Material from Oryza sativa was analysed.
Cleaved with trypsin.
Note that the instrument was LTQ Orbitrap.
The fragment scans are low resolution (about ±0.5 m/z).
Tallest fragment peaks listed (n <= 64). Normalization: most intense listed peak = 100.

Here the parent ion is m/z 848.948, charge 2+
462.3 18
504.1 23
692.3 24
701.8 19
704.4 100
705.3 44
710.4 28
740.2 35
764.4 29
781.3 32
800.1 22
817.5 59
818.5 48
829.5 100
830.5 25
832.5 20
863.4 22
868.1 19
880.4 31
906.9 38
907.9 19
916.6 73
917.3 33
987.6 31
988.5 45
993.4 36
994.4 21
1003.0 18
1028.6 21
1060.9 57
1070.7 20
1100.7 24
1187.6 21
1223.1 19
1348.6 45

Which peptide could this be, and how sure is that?
YAQFSLAVINQLDSK, probability 99%

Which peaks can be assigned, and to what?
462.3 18 y4
504.1 23 ?
692.3 24 b6-H2O
701.8 19 ?
704.4 100 y6
705.3 44 y6 M+1
710.4 28 b6
740.2 35 ?
764.4 29 b7-NH3
781.3 32 b7
800.1 22 ?
817.5 59 y7
818.5 48 ?
829.5 100 ?
830.5 25 ?
832.5 20 ?
863.4 22 b8-NH3
868.1 19 ?
880.4 31 b8
906.9 38 ?
907.9 19 ?
916.6 73 y8
917.3 33 ?
987.6 31 y9
988.5 45 ?
993.4 36 b9
994.4 21 b9 M+1
1003.0 18 ?
1028.6 21 ?
1060.9 57 ?
1070.7 20 ?
1100.7 24 y10
1187.6 21 y11
1223.1 19 ?
1348.6 45 b12